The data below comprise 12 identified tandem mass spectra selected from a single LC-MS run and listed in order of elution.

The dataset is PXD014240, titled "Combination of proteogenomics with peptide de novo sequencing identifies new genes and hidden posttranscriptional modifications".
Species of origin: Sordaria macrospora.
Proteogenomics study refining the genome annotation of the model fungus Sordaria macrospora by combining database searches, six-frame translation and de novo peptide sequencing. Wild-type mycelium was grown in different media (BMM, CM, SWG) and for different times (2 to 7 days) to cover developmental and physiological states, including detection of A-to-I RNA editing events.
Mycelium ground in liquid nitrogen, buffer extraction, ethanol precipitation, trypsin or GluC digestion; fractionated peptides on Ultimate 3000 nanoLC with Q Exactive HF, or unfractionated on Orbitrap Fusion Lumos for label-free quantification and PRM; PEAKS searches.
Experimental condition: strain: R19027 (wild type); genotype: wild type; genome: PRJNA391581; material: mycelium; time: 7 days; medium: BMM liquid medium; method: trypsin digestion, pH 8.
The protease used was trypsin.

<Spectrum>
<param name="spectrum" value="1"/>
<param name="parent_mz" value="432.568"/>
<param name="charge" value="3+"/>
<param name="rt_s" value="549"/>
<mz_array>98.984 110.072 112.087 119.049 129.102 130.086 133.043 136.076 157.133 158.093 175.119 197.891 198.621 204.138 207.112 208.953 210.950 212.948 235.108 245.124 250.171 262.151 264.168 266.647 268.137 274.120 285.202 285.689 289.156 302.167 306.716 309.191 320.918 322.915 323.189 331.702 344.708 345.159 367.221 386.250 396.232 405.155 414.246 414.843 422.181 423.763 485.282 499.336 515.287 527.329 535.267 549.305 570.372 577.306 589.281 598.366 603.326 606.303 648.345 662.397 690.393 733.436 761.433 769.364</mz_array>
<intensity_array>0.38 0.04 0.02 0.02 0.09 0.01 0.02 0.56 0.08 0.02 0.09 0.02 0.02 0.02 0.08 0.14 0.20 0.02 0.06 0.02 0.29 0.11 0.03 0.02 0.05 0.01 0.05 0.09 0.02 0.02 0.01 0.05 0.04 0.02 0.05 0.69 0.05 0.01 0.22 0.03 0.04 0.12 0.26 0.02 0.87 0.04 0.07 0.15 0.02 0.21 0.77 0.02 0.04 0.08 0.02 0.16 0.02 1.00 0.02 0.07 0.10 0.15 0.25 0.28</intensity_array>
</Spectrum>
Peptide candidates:
#1 RKEIYAIC(cam)SR [secure, 99%]
Peak annotations: 112.087 -> imm(R-NH3), 133.043 -> imm(C(cam)), 136.076 -> imm(Y), 158.093 -> y1-NH3, 175.119 -> y1, 198.621 -> b3-H2O++, 207.112 -> int. YA-CO, 235.108 -> int. YA, 245.124 -> y2-NH3, 262.151 -> y2, 264.168 -> b4++, 268.137 -> y4++, 274.120 -> int. IC(cam), 285.202 -> b2, 345.159 -> int. AIC(cam), 386.250 -> a3, 396.232 -> b3-H2O, 405.155 -> y3-NH3, 414.246 -> b3, 422.181 -> y3, 499.336 -> a4, 527.329 -> b4, 535.267 -> y4, 589.281 -> y5-NH3, 606.303 -> y5, 648.345 -> prec++, 662.397 -> a5, 690.393 -> b5, 733.436 -> a6, 761.433 -> b6, 769.364 -> y6

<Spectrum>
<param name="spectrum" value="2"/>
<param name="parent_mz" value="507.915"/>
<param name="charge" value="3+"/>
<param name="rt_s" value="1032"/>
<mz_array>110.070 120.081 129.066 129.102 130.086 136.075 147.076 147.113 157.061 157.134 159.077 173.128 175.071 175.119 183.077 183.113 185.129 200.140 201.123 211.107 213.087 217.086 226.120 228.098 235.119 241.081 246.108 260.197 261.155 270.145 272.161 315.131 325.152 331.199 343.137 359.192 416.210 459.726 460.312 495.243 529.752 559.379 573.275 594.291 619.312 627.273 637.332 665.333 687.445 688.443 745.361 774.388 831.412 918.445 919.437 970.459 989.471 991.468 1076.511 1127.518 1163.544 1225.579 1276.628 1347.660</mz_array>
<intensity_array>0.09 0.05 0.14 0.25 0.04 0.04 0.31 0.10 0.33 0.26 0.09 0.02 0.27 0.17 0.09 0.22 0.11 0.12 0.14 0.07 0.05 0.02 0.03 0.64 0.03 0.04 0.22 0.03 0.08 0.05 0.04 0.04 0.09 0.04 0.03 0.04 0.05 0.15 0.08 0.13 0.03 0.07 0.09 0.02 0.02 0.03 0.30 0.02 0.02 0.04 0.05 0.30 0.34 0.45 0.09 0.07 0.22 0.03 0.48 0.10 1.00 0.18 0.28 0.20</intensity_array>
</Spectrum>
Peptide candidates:
#1 SSALSSASGHEGYIR [secure, 99%]
Peak annotations: 110.070 -> imm(H), 136.075 -> imm(Y), 147.076 -> a2, 157.061 -> b2-H2O, 157.134 -> int. AL-CO, 159.077 -> int. SA, 173.128 -> int. LS-CO, 175.071 -> b2, 175.119 -> y1, 183.113 -> int. LS-H2O, 185.129 -> int. AL, 201.123 -> int. LS, 228.098 -> b3-H2O, 246.108 -> b3, 272.161 -> int. SAL, 331.199 -> a4, 359.192 -> b4, 416.210 -> y7++, 459.726 -> y8++, 495.243 -> y9++, 529.752 -> y10-H2O++, 573.275 -> y11-H2O++, 637.332 -> y5, 665.333 -> y13-H2O++, 774.388 -> y6, 831.412 -> y7, 918.445 -> y8, 989.471 -> y9, 1076.511 -> y10, 1163.544 -> y11, 1276.628 -> y12, 1347.660 -> y13

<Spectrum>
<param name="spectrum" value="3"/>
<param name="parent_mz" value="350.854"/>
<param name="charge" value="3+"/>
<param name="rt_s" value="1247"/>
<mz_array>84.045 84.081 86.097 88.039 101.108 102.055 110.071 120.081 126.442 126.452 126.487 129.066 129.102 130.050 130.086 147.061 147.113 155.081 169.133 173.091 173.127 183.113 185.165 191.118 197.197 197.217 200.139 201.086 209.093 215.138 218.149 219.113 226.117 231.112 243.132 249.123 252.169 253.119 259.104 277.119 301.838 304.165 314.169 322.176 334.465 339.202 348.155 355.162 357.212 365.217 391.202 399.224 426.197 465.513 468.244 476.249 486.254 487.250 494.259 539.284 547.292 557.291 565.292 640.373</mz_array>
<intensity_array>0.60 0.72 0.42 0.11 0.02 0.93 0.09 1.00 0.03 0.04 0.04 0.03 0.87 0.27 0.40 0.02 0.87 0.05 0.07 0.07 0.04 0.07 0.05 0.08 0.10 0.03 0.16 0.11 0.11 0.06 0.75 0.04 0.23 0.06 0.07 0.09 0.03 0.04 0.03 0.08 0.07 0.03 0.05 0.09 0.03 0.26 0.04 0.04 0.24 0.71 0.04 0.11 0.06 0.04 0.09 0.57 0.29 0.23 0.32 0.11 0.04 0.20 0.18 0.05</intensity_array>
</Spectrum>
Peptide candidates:
#1 DKLEAEFAK [secure, 99%]
Peak annotations: 84.045 -> imm(E-H2O), 84.081 -> imm(K-NH3), 86.097 -> imm(L/I), 88.039 -> a1, 101.108 -> imm(K), 102.055 -> imm(E), 120.081 -> imm(F), 129.102 -> y1-H2O, 130.086 -> y1-NH3, 147.113 -> y1, 173.091 -> int. EA-CO, 183.113 -> y3++, 191.118 -> int. FA-CO, 200.139 -> y2-H2O, 201.086 -> int. EA, 215.138 -> int. LE-CO, 218.149 -> y2, 219.113 -> int. FA, 226.117 -> b2-H2O, 243.132 -> int. LE, 249.123 -> int. EF-CO, 259.104 -> int. EF-H2O, 277.119 -> int. EF, 314.169 -> int. LEA, 339.202 -> b3-H2O, 348.155 -> int. AEF, 357.212 -> b3, 365.217 -> y3, 468.244 -> b4-H2O, 476.249 -> y4-H2O, 486.254 -> b4, 494.259 -> y4, 539.284 -> b5-H2O, 557.291 -> b5, 565.292 -> y5

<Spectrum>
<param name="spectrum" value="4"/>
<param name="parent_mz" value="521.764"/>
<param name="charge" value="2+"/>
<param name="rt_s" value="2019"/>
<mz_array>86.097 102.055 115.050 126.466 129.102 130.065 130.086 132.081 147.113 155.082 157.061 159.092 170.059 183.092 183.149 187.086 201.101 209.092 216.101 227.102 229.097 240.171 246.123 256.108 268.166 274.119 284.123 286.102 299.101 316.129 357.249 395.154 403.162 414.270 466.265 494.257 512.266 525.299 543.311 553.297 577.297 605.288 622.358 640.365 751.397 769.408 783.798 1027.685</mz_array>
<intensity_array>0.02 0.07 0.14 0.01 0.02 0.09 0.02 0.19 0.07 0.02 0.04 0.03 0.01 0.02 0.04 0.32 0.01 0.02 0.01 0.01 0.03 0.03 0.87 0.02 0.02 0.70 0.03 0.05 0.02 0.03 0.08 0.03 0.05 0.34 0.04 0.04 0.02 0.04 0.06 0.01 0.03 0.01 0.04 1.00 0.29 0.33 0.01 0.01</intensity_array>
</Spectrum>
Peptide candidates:
#1 SWEPEGPIK [secure, 99%]
Peak annotations: 86.097 -> imm(L/I), 102.055 -> imm(E), 129.102 -> y1-H2O, 130.086 -> y1-NH3, 147.113 -> y1, 155.082 -> int. GP, 159.092 -> imm(W), 209.092 -> int. EP-H2O, 227.102 -> int. EP, 246.123 -> a2, 256.108 -> b2-H2O, 268.166 -> int. GPI, 274.119 -> b2, 284.123 -> int. PEG, 316.129 -> int. WE, 357.249 -> y3, 403.162 -> b3, 414.270 -> y4, 494.257 -> int. PEGPI, 525.299 -> y5-H2O, 543.311 -> y5, 622.358 -> y6-H2O, 640.365 -> y6, 751.397 -> y7-H2O, 769.408 -> y7

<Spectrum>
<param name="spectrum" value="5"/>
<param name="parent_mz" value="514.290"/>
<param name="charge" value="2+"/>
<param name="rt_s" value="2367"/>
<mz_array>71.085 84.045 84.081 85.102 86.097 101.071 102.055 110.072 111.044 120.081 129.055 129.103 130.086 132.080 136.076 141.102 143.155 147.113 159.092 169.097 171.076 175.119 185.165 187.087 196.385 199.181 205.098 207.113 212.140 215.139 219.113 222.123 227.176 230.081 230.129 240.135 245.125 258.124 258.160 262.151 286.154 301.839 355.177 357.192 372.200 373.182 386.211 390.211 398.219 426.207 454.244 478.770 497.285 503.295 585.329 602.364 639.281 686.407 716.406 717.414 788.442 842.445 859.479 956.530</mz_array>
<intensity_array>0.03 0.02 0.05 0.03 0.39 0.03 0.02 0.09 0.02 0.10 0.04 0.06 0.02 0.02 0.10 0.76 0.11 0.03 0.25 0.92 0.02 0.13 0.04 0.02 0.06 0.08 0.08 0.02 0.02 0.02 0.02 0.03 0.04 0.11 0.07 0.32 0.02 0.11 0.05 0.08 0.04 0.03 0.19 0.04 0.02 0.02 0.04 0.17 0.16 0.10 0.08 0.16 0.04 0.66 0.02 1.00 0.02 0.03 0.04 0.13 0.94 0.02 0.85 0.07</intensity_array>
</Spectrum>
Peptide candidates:
#1 APAWVLQSR [secure, 99%]
Peak annotations: 84.045 -> imm(Q-NH3), 86.097 -> imm(L/I), 101.071 -> imm(Q), 141.102 -> a2, 159.092 -> imm(W), 169.097 -> b2, 175.119 -> y1, 212.140 -> a3, 222.123 -> b3-H2O, 230.129 -> int. AW-CO, 240.135 -> b3, 245.125 -> y2-NH3, 258.124 -> int. AW, 258.160 -> int. WV-CO, 262.151 -> y2, 286.154 -> int. WV, 355.177 -> int. PAW, 357.192 -> int. AWV, 372.200 -> y3-H2O, 373.182 -> y3-NH3, 386.211 -> y6-NH3++, 390.211 -> y3, 454.244 -> int. PAWV, 478.770 -> y8++, 503.295 -> y4, 602.364 -> y5, 788.442 -> y6, 842.445 -> y7-NH3, 859.479 -> y7, 956.530 -> y8

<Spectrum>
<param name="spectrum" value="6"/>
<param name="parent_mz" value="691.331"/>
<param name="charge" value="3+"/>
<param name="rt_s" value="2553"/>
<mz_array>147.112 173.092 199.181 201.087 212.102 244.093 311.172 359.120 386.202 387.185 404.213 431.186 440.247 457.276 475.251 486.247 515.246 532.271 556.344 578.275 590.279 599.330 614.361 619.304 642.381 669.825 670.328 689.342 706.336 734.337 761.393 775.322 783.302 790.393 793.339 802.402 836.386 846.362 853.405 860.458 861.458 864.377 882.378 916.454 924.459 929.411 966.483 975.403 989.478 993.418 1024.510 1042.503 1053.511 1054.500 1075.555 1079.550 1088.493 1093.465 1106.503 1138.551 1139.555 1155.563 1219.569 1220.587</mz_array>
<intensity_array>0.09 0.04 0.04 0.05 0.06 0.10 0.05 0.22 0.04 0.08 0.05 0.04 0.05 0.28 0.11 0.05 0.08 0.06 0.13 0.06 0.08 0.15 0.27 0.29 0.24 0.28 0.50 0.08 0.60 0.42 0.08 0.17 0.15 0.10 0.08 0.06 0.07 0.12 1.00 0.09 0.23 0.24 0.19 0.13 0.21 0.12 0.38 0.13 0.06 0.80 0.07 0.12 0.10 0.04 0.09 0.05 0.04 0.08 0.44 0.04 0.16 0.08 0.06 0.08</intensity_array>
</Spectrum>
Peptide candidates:
#1 KM(ox)TGEETAELLFSSQQEK [secure, 99%]
Peak annotations: 147.112 -> y1, 173.092 -> int. TA, 201.087 -> int. AE, 386.202 -> y3-H2O, 387.185 -> y3-NH3, 404.213 -> y3, 431.186 -> int. SSQQ, 515.246 -> y4-NH3, 532.271 -> y4, 619.304 -> y5, 706.336 -> y6, 775.322 -> b7-H2O, 793.339 -> b7, 836.386 -> a8, 846.362 -> b8-H2O, 853.405 -> y7, 864.377 -> b8, 966.483 -> y8, 975.403 -> b9-H2O, 993.418 -> b9, 1042.503 -> b10-CH4SO, 1088.493 -> b10-H2O, 1106.503 -> b10

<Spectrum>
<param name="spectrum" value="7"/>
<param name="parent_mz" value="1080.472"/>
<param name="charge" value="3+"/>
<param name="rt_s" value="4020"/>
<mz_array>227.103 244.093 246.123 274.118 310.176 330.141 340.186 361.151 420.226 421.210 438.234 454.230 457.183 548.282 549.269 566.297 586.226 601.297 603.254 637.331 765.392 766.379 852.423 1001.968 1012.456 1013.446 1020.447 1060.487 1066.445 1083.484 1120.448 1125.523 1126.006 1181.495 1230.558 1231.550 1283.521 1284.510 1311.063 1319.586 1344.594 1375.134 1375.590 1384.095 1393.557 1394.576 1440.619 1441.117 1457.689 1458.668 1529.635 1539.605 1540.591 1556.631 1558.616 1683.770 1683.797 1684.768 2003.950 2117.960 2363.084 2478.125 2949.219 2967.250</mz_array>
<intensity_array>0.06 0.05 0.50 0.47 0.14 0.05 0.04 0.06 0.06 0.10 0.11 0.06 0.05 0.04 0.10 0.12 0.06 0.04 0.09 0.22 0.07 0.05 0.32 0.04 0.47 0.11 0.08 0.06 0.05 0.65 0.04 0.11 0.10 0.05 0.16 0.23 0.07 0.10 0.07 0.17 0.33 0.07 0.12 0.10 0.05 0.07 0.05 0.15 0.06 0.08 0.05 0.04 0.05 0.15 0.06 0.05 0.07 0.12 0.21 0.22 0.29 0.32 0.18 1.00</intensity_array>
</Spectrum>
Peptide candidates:
#1 SWSNQC(cam)DLMDRYPELNFAC(cam)SQAQQYK [secure, 99%]
Peak annotations: 227.103 -> int. PE, 246.123 -> a2, 274.118 -> b2, 310.176 -> y2, 330.141 -> int. SNQ, 340.186 -> int. PEL, 361.151 -> b3, 420.226 -> y3-H2O, 421.210 -> y3-NH3, 438.234 -> y3, 454.230 -> int. PELN, 457.183 -> b4-H2O, 548.282 -> y4-H2O, 549.269 -> y4-NH3, 566.297 -> y4, 586.226 -> b5-NH3, 601.297 -> int. PELNF, 603.254 -> b5, 637.331 -> y5, 765.392 -> y6, 852.423 -> y7, 1001.968 -> y16++, 1012.456 -> y8, 1066.445 -> y9-NH3, 1083.484 -> y9, 1230.558 -> y10, 1344.594 -> y11, 1393.557 -> b11, 1457.689 -> y12, 1539.605 -> b12-NH3, 1556.631 -> b12, 1683.770 -> y14, 2117.960 -> y17, 2949.219 -> y24-NH3

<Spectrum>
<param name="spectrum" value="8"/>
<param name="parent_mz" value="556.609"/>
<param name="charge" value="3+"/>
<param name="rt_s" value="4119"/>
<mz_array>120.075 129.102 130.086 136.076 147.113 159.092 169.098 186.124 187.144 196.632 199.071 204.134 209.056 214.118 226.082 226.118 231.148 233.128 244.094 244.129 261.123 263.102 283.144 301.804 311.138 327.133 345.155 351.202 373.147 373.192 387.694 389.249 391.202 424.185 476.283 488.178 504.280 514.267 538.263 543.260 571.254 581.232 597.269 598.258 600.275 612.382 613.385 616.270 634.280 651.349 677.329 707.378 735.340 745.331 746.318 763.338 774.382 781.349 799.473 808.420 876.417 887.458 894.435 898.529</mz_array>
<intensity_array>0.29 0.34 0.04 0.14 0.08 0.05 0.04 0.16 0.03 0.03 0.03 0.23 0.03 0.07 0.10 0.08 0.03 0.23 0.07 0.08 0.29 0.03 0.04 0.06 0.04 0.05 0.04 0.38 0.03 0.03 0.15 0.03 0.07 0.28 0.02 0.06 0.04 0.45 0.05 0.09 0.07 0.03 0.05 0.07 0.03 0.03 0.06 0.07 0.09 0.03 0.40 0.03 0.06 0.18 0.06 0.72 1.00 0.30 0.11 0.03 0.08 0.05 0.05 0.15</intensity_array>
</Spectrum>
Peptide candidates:
#1 ENFDKFIPYYFGK [secure, 99%]
Peak annotations: 129.102 -> y1-H2O, 130.086 -> y1-NH3, 136.076 -> imm(Y), 147.113 -> y1, 186.124 -> y2-H2O, 204.134 -> y2, 226.082 -> b2-H2O, 233.128 -> int. PY-CO, 244.094 -> b2, 244.129 -> int. DK, 261.123 -> int. PY, 263.102 -> int. FD, 283.144 -> int. YF-CO, 311.138 -> int. YF, 327.133 -> int. YY, 351.202 -> y3, 373.147 -> b3-H2O, 387.694 -> y6++, 424.185 -> int. PYY, 488.178 -> b4-H2O, 504.280 -> int. DKFI, 514.267 -> y4, 538.263 -> int. FDKF, 571.254 -> int. PYYF, 616.270 -> b5-H2O, 634.280 -> b5, 677.329 -> y5, 763.338 -> b6-H2O, 774.382 -> y6, 781.349 -> b6, 876.417 -> b7-H2O, 887.458 -> y7, 894.435 -> b7

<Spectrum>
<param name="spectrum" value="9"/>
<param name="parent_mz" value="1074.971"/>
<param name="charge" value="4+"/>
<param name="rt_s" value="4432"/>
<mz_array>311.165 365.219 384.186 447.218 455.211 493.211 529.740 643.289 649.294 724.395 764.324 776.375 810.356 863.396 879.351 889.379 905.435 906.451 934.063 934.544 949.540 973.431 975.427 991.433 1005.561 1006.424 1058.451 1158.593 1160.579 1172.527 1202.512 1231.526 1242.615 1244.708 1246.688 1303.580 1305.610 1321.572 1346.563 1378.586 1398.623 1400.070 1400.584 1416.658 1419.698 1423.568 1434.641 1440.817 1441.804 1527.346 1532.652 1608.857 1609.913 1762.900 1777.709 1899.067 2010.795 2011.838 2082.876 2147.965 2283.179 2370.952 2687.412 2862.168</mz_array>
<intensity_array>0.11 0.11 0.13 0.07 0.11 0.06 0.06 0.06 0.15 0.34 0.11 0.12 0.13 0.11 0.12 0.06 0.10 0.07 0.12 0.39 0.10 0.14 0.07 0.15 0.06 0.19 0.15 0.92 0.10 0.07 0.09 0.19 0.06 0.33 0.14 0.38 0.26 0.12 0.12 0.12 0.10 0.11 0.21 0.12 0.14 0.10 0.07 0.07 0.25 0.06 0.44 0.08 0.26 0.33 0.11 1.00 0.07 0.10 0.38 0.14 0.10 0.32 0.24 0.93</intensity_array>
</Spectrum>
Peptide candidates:
#1 SGTPELDQYTQTIPTFM(ox)C(cam)QAAYSAC(cam)IDSHKDDAMGQDK [probable, 90%]
Peak annotations: 447.218 -> y4, 455.211 -> int. PELD, 493.211 -> int. PTFM(ox), 649.294 -> y6, 764.324 -> y7, 810.356 -> y14++, 879.351 -> y8, 889.379 -> y16++, 973.431 -> b9-H2O, 991.433 -> b9, 1006.424 -> y18++, 1202.512 -> b11-H2O, 1231.526 -> y11, 1303.580 -> b12-H2O, 1321.572 -> b12, 1346.563 -> y12, 1416.658 -> b13-H2O, 1423.568 -> y25-NH3++, 2011.838 -> y18, 2082.876 -> y19, 2370.952 -> y21

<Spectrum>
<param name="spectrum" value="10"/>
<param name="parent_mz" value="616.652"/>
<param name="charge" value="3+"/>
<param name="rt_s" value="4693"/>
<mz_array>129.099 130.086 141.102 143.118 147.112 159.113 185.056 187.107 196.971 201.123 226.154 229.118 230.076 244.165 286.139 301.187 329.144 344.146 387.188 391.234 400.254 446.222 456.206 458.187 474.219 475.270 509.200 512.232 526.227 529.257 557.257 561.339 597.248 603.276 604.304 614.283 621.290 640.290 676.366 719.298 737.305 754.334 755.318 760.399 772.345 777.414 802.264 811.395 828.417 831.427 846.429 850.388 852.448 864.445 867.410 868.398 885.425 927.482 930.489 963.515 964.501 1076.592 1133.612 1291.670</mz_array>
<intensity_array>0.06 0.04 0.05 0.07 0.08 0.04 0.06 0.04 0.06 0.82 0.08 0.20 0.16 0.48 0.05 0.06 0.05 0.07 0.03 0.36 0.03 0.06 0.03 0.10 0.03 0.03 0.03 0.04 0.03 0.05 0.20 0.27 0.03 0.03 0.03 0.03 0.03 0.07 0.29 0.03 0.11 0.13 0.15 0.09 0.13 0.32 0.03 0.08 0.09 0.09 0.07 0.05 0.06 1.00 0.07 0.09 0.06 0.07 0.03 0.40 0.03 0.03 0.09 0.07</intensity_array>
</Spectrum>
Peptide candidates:
#1 DIDNVGTGIVSTDGIFPK [secure, 99%]
Peak annotations: 130.086 -> y1-NH3, 147.112 -> y1, 159.113 -> int. VS-CO, 187.107 -> int. VS, 201.123 -> a2, 226.154 -> y2-H2O, 229.118 -> b2, 230.076 -> int. DN, 244.165 -> y2, 286.139 -> int. DGI, 329.144 -> int. DNV, 344.146 -> b3, 387.188 -> int. TDGI, 391.234 -> y3, 458.187 -> b4, 529.257 -> a5, 557.257 -> b5, 561.339 -> y5, 597.248 -> b6-NH3, 614.283 -> b6, 676.366 -> y6, 754.334 -> b8-H2O, 755.318 -> b8-NH3, 772.345 -> b8, 777.414 -> y7, 846.429 -> y8-H2O, 864.445 -> y8, 867.410 -> b9-H2O, 868.398 -> b9-NH3, 885.425 -> b9, 963.515 -> y9, 1076.592 -> y10, 1133.612 -> y11

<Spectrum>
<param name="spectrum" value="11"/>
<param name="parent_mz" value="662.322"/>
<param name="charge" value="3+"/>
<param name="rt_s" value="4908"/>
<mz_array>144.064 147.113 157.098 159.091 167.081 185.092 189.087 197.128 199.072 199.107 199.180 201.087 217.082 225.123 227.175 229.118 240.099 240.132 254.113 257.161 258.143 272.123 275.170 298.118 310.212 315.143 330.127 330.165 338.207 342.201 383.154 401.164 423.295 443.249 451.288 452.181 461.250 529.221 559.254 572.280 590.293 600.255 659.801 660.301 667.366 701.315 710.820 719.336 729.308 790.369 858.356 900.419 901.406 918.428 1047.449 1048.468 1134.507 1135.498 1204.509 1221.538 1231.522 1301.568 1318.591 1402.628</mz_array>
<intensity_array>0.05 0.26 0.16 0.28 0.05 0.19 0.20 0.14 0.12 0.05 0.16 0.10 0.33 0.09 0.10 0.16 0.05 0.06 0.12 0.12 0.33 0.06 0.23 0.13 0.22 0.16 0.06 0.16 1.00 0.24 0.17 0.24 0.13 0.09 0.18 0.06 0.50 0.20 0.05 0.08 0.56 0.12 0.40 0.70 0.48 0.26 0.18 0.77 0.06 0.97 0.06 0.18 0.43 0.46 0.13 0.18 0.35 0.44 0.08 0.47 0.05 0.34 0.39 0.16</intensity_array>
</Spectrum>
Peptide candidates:
#1 (pyro)-QLLLDTPSSEQAEEWQK [secure, 99%]
Peak annotations: 147.113 -> y1, 157.098 -> int. PS-CO, 159.091 -> imm(W), 167.081 -> int. PS-H2O, 185.092 -> int. PS, 189.087 -> int. DT-CO, 197.128 -> a2, 199.072 -> int. DT-H2O, 199.107 -> int. TP, 199.180 -> int. LL-CO, 201.087 -> int. AE, 217.082 -> int. DT, 225.123 -> b2, 227.175 -> int. LL, 229.118 -> int. LD, 254.113 -> int. PSS-H2O, 257.161 -> y2-H2O, 258.143 -> y2-NH3, 272.123 -> int. PSS, 275.170 -> y2, 310.212 -> a3, 315.143 -> int. WQ, 330.127 -> int. AEE, 330.165 -> int. LDT, 338.207 -> b3, 342.201 -> int. LLD, 401.164 -> int. DTPS, 423.295 -> a4, 443.249 -> int. LLDT, 451.288 -> b4, 461.250 -> y3, 529.221 -> int. PSSEQ, 572.280 -> y4-H2O, 590.293 -> y4, 659.801 -> y11++, 667.366 -> b6, 719.336 -> y5, 790.369 -> y6, 900.419 -> y7-H2O, 901.406 -> y7-NH3, 918.428 -> y7, 1134.507 -> y9, 1204.509 -> y10-NH3, 1221.538 -> y10, 1301.568 -> y11-NH3, 1318.591 -> y11

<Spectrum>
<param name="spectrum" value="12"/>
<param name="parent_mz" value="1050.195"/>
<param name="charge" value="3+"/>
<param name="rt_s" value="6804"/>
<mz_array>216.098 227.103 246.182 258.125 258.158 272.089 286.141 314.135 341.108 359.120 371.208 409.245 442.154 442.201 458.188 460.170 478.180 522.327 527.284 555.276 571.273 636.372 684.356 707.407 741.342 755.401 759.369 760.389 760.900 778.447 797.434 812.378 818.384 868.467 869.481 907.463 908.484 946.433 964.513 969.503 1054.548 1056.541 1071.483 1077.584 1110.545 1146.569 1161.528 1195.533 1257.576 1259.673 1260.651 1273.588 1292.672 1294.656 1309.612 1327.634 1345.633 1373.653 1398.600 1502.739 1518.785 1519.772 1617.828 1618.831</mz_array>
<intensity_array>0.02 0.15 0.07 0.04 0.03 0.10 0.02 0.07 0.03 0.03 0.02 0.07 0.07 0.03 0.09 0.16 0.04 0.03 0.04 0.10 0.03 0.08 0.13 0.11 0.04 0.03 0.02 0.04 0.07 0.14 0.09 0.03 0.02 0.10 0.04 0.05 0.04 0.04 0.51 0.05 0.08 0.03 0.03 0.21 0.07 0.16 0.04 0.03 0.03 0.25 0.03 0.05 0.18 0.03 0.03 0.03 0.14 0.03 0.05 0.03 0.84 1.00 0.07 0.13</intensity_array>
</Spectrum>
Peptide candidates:
#1 DSSSTPASSDLLLAWVPESQLGEAANLYVK [probable, 90%]
Peak annotations: 216.098 -> int. SQ, 227.103 -> int. PE, 246.182 -> y2, 258.125 -> int. AW, 272.089 -> b3-H2O, 286.141 -> int. STP, 314.135 -> int. PES, 359.120 -> b4-H2O, 371.208 -> int. LAW, 409.245 -> y3, 458.188 -> int. PASSD, 460.170 -> b5-H2O, 478.180 -> b5, 522.327 -> y4, 555.276 -> int. PESQL, 571.273 -> int. PASSDL, 636.372 -> y5, 707.407 -> y6, 778.447 -> y7, 964.513 -> y9, 1077.584 -> y10, 1161.528 -> b12, 1292.672 -> y12, 1327.634 -> b14-H2O, 1345.633 -> b14, 1518.785 -> y14, 1617.828 -> y15, 1618.831 -> y15 isotope